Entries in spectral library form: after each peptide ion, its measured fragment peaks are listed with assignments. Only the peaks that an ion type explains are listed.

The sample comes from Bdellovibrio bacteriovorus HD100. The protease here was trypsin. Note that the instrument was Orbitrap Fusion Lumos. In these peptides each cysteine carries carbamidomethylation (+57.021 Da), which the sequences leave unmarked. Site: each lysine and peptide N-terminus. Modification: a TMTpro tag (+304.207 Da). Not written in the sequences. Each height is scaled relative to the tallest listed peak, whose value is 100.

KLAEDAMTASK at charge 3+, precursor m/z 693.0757
1. 305.214;25 tag ion
2. 318.111;19 int DAM
3. 451.319;99 y_1
4. 538.352;34 y_2
5. 583.356;100 b_5++
6. 609.387;31 y_3
7. 618.875;52 b_6++
8. 684.396;32 b_7++
9. 710.436;41 y_4
10. 725.911;19 b_8-H2O++
11. 734.920;22 b_8++
12. 841.476;18 y_5
13. 912.514;23 y_6
P(correct): 0.99

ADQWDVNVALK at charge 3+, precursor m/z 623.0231
1. 159.091;17 imm. W
2. 214.118;11 int VN
3. 302.113;13 int WD
4. 305.214;10 tag ion
5. 376.251;9 b_1
6. 451.320;100 y_1
7. 491.278;23 b_2
8. 564.403;50 y_2
9. 619.336;73 b_3
10. 635.440;60 y_3
11. 734.510;8 y_4
12. 805.416;12 b_4
13. 920.442;73 b_5
14. 1019.510;12 b_6
15. 1133.550;10 b_7
P(correct): 0.99